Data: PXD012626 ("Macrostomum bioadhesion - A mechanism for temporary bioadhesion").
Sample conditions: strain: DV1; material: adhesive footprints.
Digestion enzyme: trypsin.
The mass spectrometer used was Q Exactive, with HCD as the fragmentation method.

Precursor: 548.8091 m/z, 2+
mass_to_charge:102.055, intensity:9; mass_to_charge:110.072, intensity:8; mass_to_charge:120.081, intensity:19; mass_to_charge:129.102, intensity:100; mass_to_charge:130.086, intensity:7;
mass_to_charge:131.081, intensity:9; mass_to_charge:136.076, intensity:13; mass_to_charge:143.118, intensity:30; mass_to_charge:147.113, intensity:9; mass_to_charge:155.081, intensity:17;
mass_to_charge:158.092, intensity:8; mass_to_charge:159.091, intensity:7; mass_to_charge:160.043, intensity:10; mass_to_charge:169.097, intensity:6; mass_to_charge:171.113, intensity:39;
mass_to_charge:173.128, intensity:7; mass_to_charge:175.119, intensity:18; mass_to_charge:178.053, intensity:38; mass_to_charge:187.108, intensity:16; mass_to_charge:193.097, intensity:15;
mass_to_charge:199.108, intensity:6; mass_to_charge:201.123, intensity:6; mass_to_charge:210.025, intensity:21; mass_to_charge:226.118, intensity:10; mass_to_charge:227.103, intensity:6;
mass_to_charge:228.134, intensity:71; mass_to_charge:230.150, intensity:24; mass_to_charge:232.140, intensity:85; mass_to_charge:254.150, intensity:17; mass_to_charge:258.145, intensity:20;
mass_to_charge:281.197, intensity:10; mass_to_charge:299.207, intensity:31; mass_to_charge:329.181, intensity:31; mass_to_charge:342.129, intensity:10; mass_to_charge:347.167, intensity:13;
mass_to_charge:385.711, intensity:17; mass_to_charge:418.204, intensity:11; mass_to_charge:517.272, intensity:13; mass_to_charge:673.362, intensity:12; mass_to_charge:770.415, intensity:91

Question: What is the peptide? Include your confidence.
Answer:
#1 GLGVPGVVAN[Deamidated]GR - high, 99%

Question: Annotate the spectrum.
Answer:
143.118 a2+
155.081 internal-PG
158.092 y1-NH3+
171.113 b2+
175.119 y1+
228.134 b3+
232.140 y2+
254.150 internal-GVP
347.167 y3+
385.711 y8++
418.204 y4+
517.272 y5+
673.362 y7+
770.415 y8+

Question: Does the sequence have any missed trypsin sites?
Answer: Missed cleavages: none.

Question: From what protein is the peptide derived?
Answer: Uncharacterized protein (BOX15_Mlig025420g2, A0A267GDJ0), residues 1132 to 1143; number of other genes with the same peptide: 2.